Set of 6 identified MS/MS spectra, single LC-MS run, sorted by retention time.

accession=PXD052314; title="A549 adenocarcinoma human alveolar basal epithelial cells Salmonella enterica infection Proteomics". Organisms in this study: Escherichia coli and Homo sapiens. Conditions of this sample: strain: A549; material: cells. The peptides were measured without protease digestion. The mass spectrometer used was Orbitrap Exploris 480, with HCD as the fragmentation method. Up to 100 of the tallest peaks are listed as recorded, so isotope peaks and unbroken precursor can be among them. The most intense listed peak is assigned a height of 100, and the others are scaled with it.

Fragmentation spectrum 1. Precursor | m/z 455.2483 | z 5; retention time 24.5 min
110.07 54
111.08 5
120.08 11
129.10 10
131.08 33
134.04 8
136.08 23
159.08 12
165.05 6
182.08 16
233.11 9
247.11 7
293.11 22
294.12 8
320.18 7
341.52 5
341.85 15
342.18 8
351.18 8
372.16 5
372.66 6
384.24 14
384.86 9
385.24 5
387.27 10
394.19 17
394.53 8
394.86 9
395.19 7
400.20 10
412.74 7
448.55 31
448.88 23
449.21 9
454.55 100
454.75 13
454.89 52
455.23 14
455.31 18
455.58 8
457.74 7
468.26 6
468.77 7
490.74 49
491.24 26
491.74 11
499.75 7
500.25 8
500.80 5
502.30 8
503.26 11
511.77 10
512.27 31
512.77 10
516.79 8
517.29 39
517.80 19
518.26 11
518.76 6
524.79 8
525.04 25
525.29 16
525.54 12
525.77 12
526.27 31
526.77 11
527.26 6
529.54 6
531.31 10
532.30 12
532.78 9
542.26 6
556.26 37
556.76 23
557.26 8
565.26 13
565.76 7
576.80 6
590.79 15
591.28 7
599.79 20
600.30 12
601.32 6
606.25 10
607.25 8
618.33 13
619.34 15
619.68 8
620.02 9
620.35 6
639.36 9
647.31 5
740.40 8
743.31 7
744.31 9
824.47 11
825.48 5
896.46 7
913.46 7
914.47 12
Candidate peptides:
- SAQEPARKKQDPPVTHDLRV, 90%
Mods: none; Chemical formula: C97H162N32O31; Share of listed intensity explained: 16%
Peaks accounted for: 110.07 -> immonium H, 111.08 -> immonium H isotope, 131.08 -> a2, 159.08 -> b2, 320.18 -> y5 2+, 387.27 -> y3, 468.77 -> y8 2+, 502.30 -> y4, 517.29 -> y9 2+, 517.80 -> y9 2+ isotope, 619.68 -> y16 3+, 620.02 -> y16 3+ isotope, 639.36 -> y5, 740.40 -> y6
Probably mixed in: RLNFSHGTHEY [z=3] - 182.08 -> y1, 384.24 -> b3, 531.31 -> b4, 606.25 -> y5, 618.33 -> b5, 743.31 -> y6, 913.46 -> b8

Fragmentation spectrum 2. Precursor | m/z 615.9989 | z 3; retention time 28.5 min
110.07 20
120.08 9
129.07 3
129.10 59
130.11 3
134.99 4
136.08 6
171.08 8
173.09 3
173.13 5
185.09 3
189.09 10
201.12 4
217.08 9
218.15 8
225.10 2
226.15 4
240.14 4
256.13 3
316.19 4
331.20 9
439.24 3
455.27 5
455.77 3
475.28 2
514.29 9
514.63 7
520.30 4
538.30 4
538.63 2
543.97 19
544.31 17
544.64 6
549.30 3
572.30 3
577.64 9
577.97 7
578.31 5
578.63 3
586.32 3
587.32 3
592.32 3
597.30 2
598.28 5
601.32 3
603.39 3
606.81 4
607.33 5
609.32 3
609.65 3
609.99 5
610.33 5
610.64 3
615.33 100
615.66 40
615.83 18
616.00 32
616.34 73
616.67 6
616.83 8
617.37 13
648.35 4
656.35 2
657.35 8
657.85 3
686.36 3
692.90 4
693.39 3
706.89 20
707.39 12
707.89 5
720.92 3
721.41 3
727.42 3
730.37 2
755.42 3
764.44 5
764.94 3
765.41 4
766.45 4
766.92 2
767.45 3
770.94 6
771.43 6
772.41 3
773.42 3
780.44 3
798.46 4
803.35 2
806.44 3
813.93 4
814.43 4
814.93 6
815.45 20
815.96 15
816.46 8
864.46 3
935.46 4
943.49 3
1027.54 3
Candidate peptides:
- TDPSARTLTHYKSAVKA, 90%
Mods: none; Chemical formula: C80H132N24O26; Share of listed intensity explained: 27%
Peaks accounted for: 110.07 -> immonium H, 136.08 -> immonium Y, 189.09 -> a2, 201.12 -> y2-NH3, 217.08 -> b2, 218.15 -> y2, 256.13 -> int(PSA), 316.19 -> int(TLT), 475.28 -> y5, 543.97 -> y15 3+, 544.31 -> y15 3+ isotope, 544.64 -> y15 3+ 2nd isotope, 601.32 -> y11-NH3 2+, 603.39 -> y6, 609.99 -> precursor-H2O 3+, 610.33 -> precursor-H2O 3+ isotope, 616.00 -> precursor 3+, 686.36 -> b12 2+, 766.45 -> y7, 766.92 -> y14 2+, 767.45 -> y7 isotope, 806.44 -> y15-H2O 2+, 814.93 -> b15 2+, 815.45 -> y15 2+, 815.96 -> y15 2+ isotope, 816.46 -> y15 2+ 2nd isotope, 864.46 -> y16-NH3 2+, 943.49 -> b9

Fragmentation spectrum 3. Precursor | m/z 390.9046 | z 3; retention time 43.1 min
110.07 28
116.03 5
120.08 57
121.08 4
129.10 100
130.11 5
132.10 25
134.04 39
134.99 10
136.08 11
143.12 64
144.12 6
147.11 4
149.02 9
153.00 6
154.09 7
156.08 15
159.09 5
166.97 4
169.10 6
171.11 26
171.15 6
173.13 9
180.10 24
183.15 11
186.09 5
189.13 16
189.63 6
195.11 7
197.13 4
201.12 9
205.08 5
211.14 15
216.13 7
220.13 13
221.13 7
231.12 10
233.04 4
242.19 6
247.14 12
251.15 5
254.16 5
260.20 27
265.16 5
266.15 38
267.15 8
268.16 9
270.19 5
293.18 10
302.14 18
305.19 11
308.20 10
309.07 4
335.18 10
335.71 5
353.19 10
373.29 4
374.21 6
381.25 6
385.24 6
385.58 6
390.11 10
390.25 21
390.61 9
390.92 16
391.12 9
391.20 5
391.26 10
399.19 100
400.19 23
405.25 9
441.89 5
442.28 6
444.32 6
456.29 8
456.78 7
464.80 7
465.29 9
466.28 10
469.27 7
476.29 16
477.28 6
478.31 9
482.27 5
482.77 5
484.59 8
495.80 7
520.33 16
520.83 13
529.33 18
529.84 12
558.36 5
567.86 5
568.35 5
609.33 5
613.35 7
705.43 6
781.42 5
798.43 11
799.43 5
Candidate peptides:
- SKHIFNAIKI, 99%
Mods: none; Chemical formula: C55H91N15O13; Share of listed intensity explained: 18%
Peaks accounted for: 110.07 -> immonium H, 120.08 -> immonium F, 121.08 -> immonium F isotope, 132.10 -> y1, 216.13 -> b2, 242.19 -> y2-H2O, 260.20 -> y2, 335.18 -> b3-H2O, 353.19 -> b3, 373.29 -> y3, 444.32 -> y4, 466.28 -> b4, 558.36 -> y5, 613.35 -> b5, 705.43 -> y6, 798.43 -> b7, 799.43 -> b7 isotope

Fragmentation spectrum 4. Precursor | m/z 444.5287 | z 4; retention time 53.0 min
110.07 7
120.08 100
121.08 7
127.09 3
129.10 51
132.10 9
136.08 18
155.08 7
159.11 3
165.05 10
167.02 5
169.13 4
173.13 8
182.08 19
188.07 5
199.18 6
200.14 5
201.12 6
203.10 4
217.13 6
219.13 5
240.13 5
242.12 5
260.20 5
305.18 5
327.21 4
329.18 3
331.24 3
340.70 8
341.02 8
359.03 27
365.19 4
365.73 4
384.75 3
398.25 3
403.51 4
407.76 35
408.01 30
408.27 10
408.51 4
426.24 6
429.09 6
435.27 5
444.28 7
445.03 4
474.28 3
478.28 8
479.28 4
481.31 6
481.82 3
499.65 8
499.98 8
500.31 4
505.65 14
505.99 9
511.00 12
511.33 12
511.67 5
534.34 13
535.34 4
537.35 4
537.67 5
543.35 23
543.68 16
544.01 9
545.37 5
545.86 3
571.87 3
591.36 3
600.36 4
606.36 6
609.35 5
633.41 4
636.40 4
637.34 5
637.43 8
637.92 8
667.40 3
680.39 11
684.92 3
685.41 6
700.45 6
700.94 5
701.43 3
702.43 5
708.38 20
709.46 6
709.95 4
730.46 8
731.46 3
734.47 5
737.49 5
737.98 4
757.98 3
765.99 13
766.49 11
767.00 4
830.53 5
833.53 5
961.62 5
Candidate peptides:
- FPGSIALKKVKFQAKL, 99%
Mods: none; Chemical formula: C86H143N21O19; Share of listed intensity explained: 43%
Peaks accounted for: 120.08 -> immonium F, 121.08 -> immonium F isotope, 132.10 -> y1, 217.13 -> a2, 242.12 -> int(PGS), 260.20 -> y2, 329.18 -> int(GSIA), 331.24 -> y3, 407.76 -> y15 4+, 408.01 -> y15 4+ isotope, 426.24 -> int(PGSIA), 481.31 -> y8 2+, 481.82 -> y8 2+ isotope, 511.00 -> y14 3+, 511.33 -> y14 3+ isotope, 543.35 -> y15 3+, 543.68 -> y15 3+ isotope, 544.01 -> y15 3+ 2nd isotope, 545.37 -> y9 2+, 606.36 -> y5, 637.43 -> y11 2+, 637.92 -> y11 2+ isotope, 734.47 -> y6, 737.49 -> y13 2+, 737.98 -> y13 2+ isotope, 765.99 -> y14 2+, 766.49 -> y14 2+ isotope, 767.00 -> y14 2+ 2nd isotope, 833.53 -> y7, 961.62 -> y8

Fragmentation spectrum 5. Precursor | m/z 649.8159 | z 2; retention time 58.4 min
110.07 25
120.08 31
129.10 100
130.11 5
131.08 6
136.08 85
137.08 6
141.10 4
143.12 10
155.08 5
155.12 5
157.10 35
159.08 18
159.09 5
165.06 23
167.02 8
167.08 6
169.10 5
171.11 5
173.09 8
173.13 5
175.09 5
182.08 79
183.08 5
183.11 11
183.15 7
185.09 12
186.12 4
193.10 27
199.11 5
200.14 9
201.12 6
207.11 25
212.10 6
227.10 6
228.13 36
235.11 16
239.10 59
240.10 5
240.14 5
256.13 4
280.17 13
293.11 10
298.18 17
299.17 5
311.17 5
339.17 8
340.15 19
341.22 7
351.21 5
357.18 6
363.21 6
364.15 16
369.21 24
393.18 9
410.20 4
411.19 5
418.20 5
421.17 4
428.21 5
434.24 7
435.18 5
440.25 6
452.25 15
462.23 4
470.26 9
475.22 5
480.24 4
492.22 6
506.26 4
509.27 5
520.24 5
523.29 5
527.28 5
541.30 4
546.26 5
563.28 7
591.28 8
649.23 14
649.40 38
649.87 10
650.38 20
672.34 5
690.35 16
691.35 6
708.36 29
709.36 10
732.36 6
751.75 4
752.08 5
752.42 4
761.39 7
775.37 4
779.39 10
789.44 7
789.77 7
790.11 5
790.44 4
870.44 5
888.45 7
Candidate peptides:
- GVAYEAPSLATGY, 99%
Mods: none; Chemical formula: C59H87N13O20; Share of listed intensity explained: 66%
Peaks accounted for: 129.10 -> a2, 130.11 -> a2 isotope, 131.08 -> int(TG-CO), 136.08 -> immonium Y, 137.08 -> immonium Y isotope, 141.10 -> int(AP-CO), 143.12 -> int(VA-CO), 155.08 -> int(AT-H2O), 157.10 -> b2, 159.08 -> int(TG), 167.08 -> int(PS-H2O), 169.10 -> int(AP), 171.11 -> int(VA), 173.09 -> int(AT), 173.13 -> int(SL-CO), 182.08 -> y1, 183.08 -> y1 isotope, 183.11 -> int(SL-H2O), 185.09 -> int(PS), 200.14 -> a3, 201.12 -> int(SL), 207.11 -> int(AY-CO), 228.13 -> b3, 235.11 -> int(AY), 239.10 -> y2, 240.10 -> y2 isotope, 256.13 -> int(APS), 280.17 -> int(PSL-H2O), 293.11 -> int(YE), 298.18 -> int(PSL), 340.15 -> y3, 364.15 -> int(AYE), 369.21 -> int(APSL), 393.18 -> y4-H2O, 411.19 -> y4, 470.26 -> int(PSLAT), 506.26 -> y5-H2O, 520.24 -> b5, 527.28 -> int(PSLATG), 563.28 -> a6, 591.28 -> b6, 690.35 -> y7-H2O, 691.35 -> y7-H2O isotope, 708.36 -> y7, 709.36 -> y7 isotope, 761.39 -> y8-H2O, 775.37 -> b8, 779.39 -> y8, 870.44 -> b9-H2O, 888.45 -> b9

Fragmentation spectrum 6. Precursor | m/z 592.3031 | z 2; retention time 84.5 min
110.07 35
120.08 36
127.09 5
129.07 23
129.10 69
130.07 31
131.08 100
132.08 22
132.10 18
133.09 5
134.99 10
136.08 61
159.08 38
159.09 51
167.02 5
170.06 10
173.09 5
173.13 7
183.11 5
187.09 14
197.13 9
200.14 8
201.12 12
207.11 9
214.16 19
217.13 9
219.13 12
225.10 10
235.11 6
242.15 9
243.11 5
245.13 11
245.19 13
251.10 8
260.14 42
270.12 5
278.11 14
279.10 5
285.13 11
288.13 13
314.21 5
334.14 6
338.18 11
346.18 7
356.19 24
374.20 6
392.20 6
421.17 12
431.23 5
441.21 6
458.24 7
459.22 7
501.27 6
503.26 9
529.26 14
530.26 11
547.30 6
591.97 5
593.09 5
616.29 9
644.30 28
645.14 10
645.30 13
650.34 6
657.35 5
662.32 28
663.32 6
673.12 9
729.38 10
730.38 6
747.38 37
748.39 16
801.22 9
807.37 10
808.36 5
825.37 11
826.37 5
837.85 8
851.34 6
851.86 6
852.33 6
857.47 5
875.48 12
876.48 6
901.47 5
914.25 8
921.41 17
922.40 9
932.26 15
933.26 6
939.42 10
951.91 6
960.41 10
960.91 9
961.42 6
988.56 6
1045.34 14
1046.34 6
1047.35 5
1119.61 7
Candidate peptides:
- QISFADYNLL, 99%
Mods: none; Chemical formula: C55H82N12O17; Share of listed intensity explained: 25%
Peaks accounted for: 120.08 -> immonium F, 132.10 -> y1, 136.08 -> immonium Y, 214.16 -> a2, 242.15 -> b2, 245.19 -> y2, 334.14 -> int(FAD), 421.17 -> int(SFAD), 458.24 -> b4-H2O, 459.22 -> b4-NH3, 530.26 -> b5-NH3, 547.30 -> b5, 644.30 -> b6-H2O, 645.30 -> b6-NH3, 662.32 -> b6, 663.32 -> b6 isotope, 807.37 -> b7-H2O, 808.36 -> b7-NH3, 825.37 -> b7, 826.37 -> b7 isotope, 921.41 -> b8-H2O, 939.42 -> b8